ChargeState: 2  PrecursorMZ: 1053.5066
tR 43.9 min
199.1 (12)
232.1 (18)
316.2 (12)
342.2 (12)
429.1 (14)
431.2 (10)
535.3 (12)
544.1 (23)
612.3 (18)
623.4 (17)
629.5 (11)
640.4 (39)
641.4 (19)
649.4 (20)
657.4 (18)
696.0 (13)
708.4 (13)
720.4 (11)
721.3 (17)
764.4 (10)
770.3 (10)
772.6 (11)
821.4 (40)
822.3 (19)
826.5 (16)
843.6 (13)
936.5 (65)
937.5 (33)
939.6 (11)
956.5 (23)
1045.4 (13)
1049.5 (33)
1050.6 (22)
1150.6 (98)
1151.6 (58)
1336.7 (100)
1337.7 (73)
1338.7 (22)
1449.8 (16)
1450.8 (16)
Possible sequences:
  ILDSNNLWTIDTANSSEGR, probability 99%
Chemical formula: C88H140N26O34 | Mass error: -1.8 ppm | Backbone bonds with an ion: 11 of 18 | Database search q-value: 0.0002 | From protein: Amidohydrolase 2 (Ccel_0547, B8I6N7) | Organism: Ruminiclostridium cellulolyticum | Order taken from the database: I1-D3, S4-N6, S15-E17, G18-R19
Peak identities:
y2: 232.1
y5: 535.3
y6: 649.4
y7: 720.4
y8: 821.4
y9: 936.5
y10: 1049.5
y11: 1150.6
y12: 1336.7
y13: 1449.8
b3: 342.2
b6: 657.4
b7: 770.3
b8: 956.5
y4-NH3: 431.2
b6-NH3: 640.4
b8-NH3: 939.6
a2: 199.1
b6-NH3+i: 641.4
y8+i: 822.3
y9+i: 937.5
y10+i: 1050.6
y11+i: 1151.6
y12+i: 1337.7
y13+i: 1450.8

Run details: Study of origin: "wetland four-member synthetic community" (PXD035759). Sample details: organism: Ruminiclostridium cellulolyticum + Desulfovibrio vulgaris + Methanospirillum hungatei + Methanosaeta concilii; strain: H10 + Hildenborough + JF-1 + GP6; material: cells (quad-culture cell pellet); medium: modified VM medium with 10 g/L cellulose. Enzymatic digestion was performed using trypsin. The mass spectrometer used was LTQ Orbitrap Elite, with HCD as the fragmentation method. MS2 resolution: low (0.5 m/z tolerance).